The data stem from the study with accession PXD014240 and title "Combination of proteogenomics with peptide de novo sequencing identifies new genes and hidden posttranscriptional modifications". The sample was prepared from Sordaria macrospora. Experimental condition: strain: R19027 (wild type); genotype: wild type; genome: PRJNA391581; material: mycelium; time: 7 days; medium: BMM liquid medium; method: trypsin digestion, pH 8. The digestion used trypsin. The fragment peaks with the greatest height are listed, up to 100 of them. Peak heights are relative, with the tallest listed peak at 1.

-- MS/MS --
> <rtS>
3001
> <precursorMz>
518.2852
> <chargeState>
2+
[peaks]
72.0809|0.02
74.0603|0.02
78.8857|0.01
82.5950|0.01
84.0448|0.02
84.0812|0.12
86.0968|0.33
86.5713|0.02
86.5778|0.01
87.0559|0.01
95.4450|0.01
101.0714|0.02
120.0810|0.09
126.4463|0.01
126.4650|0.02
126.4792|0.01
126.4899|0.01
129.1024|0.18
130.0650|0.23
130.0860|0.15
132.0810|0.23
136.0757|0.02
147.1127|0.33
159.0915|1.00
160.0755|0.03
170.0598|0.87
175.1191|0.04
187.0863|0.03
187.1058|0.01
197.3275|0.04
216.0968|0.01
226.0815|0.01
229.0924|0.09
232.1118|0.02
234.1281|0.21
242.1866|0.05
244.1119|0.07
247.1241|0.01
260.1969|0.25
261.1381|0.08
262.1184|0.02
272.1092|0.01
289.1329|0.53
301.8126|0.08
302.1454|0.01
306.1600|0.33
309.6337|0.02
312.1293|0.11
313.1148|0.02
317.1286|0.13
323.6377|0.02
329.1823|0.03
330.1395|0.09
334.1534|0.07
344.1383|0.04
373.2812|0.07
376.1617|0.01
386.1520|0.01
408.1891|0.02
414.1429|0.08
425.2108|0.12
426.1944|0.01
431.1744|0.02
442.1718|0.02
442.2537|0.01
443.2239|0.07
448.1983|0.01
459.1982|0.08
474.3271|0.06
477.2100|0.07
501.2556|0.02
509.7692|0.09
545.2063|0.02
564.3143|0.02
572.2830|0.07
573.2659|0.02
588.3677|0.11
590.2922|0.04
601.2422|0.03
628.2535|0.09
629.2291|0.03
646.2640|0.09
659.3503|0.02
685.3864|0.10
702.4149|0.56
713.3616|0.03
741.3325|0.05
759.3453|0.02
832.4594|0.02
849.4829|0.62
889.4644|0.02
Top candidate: WFNNTILK 99%
PTMs: none | Theoretical neutral mass: 1034.5549 Da | Precursor mass error: +0.9 ppm | Cleavages seen: 7 of 7 | From protein: Amidase domain-containing protein (SMACR_08859, A0A8S8ZGT9) | Residues: 530-537 | Observed mass: 1034.556 Da | Order taken from the database: none
Annotated peaks:
| m/z | ion |
|---|---|
| 147.1127 | y1 |
| 260.1969 | y2 |
| 373.2812 | y3 |
| 474.3271 | y4 |
| 588.3677 | y5 |
| 702.4149 | y6 |
| 849.4829 | y7 |
| 334.1534 | b2 |
| 448.1983 | b3 |
| 889.4644 | b7 |
| 129.1024 | y1-H2O |
| 130.0860 | y1-NH3 |
| 242.1866 | y2-H2O |
| 685.3864 | y6-NH3 |
| 832.4594 | y7-NH3 |
| 431.1744 | b3-NH3 |
| 646.2640 | b5-NH3 |
| 759.3453 | b6-NH3 |
| 306.1600 | a2 |
| 509.7692 | precursor-NH3++ |
| 216.0968 | internal NT |
| 229.0924 | internal NN |
| 262.1184 | internal FN |
| 312.1293 | internal NNT-H2O |
| 329.1823 | internal NTI |
| 330.1395 | internal NNT |
| 376.1617 | internal FNN |
| 443.2239 | internal NNTI |
| 477.2100 | internal FNNT |
| 74.0603 | imm. T |
| 84.0812 | imm. K-NH3 |
| 86.0968 | imm. L/I |
| 87.0559 | imm. N |
| 120.0810 | imm. F |
| 159.0915 | imm. W |